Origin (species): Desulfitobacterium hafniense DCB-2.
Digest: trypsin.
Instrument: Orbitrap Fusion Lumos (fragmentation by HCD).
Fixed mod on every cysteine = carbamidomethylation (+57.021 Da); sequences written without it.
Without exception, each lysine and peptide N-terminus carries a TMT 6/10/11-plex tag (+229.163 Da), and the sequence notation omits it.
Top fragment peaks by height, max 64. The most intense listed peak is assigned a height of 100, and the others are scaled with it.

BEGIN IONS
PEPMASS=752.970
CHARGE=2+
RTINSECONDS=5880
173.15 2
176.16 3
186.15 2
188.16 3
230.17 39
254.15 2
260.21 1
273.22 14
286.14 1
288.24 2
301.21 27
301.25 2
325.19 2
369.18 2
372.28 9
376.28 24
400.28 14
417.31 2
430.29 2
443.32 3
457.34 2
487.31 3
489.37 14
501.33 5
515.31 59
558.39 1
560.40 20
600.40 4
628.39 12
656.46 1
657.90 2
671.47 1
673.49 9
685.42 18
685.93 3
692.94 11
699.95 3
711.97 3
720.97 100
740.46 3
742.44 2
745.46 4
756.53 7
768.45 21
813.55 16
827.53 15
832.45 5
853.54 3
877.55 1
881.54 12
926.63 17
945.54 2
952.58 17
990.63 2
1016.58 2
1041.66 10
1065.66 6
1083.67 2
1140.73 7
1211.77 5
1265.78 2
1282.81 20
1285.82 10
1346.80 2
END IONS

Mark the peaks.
{"376.28": "y(1)", "489.37": "y(2)", "560.40": "y(3)", "673.49": "y(4)", "877.55": "y(6)", "990.63": "y(7)", "301.21": "b(1)", "400.28": "b(2)", "515.31": "b(3)", "628.39": "b(4)", "685.42": "b(5)", "832.45": "b(6)", "945.54": "b(7)", "1016.58": "b(8)", "656.46": "y(4)-NH3", "756.53": "y(5)-CH4SO", "813.55": "y(6)-CH4SO", "926.63": "y(7)-CH4SO", "1041.66": "y(8)-CH4SO", "1140.73": "y(9)-CH4SO", "768.45": "b(6)-CH4SO", "881.54": "b(7)-CH4SO", "952.58": "b(8)-CH4SO", "1065.66": "b(9)-CH4SO", "273.22": "a(1)", "372.28": "a(2)", "487.31": "a(3)", "600.40": "a(4)", "720.97": "prec-CH4SO^2+", "286.14": "internal DLG", "230.17": "cleaved tag"}

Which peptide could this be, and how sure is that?
AVDLGM(+15.99)IALK
Confidence: near certain, 99%
Other candidates: -